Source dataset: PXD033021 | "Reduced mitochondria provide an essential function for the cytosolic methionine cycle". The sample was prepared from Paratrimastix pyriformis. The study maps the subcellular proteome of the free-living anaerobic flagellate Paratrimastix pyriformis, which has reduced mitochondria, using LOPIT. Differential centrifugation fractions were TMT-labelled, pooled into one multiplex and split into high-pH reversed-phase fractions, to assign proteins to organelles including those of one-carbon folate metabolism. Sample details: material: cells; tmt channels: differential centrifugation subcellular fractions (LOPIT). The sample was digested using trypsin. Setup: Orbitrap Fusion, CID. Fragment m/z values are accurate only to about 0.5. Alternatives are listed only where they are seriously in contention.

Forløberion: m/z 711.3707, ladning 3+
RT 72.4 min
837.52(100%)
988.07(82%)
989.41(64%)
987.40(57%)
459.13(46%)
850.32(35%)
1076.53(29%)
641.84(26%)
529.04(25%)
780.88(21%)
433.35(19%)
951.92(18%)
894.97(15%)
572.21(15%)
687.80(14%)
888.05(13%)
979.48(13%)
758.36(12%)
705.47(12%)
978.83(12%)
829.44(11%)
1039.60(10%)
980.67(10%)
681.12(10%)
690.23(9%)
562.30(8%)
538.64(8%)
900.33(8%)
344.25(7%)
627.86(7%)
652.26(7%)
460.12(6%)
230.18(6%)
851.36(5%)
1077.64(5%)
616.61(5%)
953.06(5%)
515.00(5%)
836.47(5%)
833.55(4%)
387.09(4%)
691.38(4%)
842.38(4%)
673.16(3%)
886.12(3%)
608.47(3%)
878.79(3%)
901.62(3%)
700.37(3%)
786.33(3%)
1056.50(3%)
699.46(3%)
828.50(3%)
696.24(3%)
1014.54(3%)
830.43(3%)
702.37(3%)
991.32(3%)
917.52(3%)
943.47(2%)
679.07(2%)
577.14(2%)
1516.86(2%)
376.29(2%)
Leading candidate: [TMT6plex]-NDLWAARPEC[Carbamidomethyl]QEGK[TMT6plex] (99%)
Elemental formula: C86[13C]8H148N24[15N]2O28S; Calculated monoisotopic mass: 2131.0886 Da; Precursor mass error: +0.8 ppm; Backbone bonds with an ion: 13 of 13; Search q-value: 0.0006; Measured neutral mass: 2131.090 Da; Cleavage: one end was not made by the enzyme; Order not shown by the fragments: none
Labelled peaks: y1 (376.29); y2 (433.35); y3 (562.30); y4 (690.23); y5 (850.32); y6 (979.48); y7 (1076.53); y7(2+) (538.64); y9(2+) (652.26); y10(2+) (687.80); y11(2+) (780.88); y12(2+) (837.52); y13(2+) (894.97); b1 (344.25); b3 (572.21); b4 (758.36); b5 (829.44); b6 (900.33); b7 (1056.50); b7(2+) (529.04); b9(2+) (641.84); b13(2+) (878.79); y12-18(2+) (828.50); b7-17 (1039.60); b2 or y10(3+) (459.13); precursor-18(3+) (705.47); y4+i (691.38); b5+i (830.43); y5+i (851.36); y6+i (980.67); y7+i (1077.64)